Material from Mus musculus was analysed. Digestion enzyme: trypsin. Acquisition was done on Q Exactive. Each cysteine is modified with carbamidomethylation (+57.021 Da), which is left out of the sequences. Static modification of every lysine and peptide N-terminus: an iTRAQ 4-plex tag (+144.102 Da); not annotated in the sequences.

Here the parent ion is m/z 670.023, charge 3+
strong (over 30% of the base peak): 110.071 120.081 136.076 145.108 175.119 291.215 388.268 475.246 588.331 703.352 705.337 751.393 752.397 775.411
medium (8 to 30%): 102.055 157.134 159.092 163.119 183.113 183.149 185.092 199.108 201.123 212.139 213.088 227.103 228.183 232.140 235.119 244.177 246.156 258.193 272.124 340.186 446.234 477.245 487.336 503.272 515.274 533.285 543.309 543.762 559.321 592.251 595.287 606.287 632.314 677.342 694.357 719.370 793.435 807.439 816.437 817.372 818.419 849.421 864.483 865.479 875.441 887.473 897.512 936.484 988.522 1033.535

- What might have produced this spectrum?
  - TWTLELSPELVSMTTR: very strong, 99%

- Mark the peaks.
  {"102.06": "imm E", "145.11": "cleaved tag", "159.09": "imm W", "175.12": "y1", "246.16": "b1", "515.27": "b3-H2O", "533.29": "b3", "595.29": "y5", "694.36": "y6", "775.41": "b5", "807.44": "y7", "936.48": "y8", "1033.54": "y9"}

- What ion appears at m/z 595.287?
  The ion at m/z 595.287 is y5, corresponding to the last 5 residues (SMTTR), charge 1+.

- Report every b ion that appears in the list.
  b1, b3 and b5.

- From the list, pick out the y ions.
  y1, y5, y6, y7, y8 and y9.

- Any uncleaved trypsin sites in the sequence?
  Count: 0.